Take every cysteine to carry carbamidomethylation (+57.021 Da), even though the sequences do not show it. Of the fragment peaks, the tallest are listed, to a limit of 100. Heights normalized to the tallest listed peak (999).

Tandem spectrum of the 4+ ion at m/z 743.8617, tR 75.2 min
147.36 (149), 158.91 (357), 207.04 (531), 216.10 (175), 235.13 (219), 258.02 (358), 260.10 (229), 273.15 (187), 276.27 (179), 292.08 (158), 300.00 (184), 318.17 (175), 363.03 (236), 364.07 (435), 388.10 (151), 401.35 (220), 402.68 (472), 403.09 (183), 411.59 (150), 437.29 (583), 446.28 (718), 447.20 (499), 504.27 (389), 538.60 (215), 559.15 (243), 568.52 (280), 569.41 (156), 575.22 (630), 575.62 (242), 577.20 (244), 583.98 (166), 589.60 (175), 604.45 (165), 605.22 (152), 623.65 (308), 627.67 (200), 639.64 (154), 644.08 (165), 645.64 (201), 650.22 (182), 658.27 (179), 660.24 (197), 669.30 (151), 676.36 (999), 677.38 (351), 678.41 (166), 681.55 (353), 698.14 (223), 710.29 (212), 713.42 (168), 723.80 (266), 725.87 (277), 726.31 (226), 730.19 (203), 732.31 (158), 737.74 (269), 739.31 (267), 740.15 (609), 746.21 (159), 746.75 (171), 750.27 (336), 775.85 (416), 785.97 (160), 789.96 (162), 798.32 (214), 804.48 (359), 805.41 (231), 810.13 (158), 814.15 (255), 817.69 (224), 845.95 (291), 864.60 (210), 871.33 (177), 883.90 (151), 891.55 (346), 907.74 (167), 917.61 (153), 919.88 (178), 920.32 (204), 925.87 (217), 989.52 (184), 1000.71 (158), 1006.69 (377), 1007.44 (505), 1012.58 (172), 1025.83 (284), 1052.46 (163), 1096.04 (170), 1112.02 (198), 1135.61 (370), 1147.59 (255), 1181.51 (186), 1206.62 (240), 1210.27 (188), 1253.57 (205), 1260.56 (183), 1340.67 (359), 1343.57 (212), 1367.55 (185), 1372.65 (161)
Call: SFQYHSKEQQCVIMAEN(+0.98)SKTSSIIR (prob. 99%)
PTMs: deamidation on N17; Molecular formula: C126H202N36O43S2; Monoisotopic mass: 2971.4168 Da; Precursor mass error: +0.3 ppm; Matched intensity: 37%; Bond coverage: 15 of 24; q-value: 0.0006; Source protein: Plasminogen (Plg, P20918); Taxon: Mus musculus; Order not shown by the fragments: S1-F2, Q3-S6, K7-E8, Q9-C11, I24-R25
Assignments: 207.04: a2, 235.13: b2, 401.35: y3, 402.68: y7++, 446.28: y8++, 504.27: b8++ or y9++, 568.52: y10++ or b9++, 575.22: y5, 669.30: y12++, 676.36: y6, 677.38: y6 isotope, 725.87: y13++, 732.31: b6-H2O, 750.27: b6, 775.85: y14++, 804.48: y7, 805.41: y7 isotope, 883.90: b14++, 891.55: y8, 919.88: b15++ or y16++, 989.52: y9-NH3 or b8-H2O, 1006.69: y9, 1007.44: b8, 1112.02: y19++, 1135.61: y10, 1206.62: y11, 1343.57: b23++

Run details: The sample originates from Mus musculus. Enzymatic digestion was performed using trypsin. MS2 resolution: low (0.5 m/z tolerance).